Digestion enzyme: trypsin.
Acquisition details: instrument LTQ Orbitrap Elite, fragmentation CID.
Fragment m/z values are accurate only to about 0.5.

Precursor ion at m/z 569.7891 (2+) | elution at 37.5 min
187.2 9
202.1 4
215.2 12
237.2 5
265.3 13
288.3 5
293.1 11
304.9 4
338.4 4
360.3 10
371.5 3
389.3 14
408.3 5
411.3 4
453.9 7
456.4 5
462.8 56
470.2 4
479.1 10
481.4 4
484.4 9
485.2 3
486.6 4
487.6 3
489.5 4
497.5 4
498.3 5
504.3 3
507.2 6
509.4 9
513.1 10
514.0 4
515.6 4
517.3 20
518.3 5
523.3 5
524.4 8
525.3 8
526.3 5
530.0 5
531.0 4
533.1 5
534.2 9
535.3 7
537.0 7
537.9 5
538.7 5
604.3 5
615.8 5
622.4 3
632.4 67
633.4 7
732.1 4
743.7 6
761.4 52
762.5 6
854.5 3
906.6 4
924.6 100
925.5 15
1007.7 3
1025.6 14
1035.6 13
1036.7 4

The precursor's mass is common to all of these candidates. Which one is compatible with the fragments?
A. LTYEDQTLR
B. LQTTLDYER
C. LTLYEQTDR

It's A: LTYEDQTLR. Counting the matched b and y ions gives 12 for A, 2 for B and 5 for C.

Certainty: 99%
Labelled peaks:
  187.2 a2
  215.2 b2
  288.3 y2
  360.3 b3-H2O
  389.3 y3
  462.8 y7^2
  507.2 b4
  517.3 y4
  518.3 y4 M+1
  604.3 b5-H2O
  622.4 b5
  632.4 y5
  633.4 y5 M+1
  761.4 y6
  762.5 y6 M+1
  924.6 y7
  925.5 y7 M+1
  1025.6 y8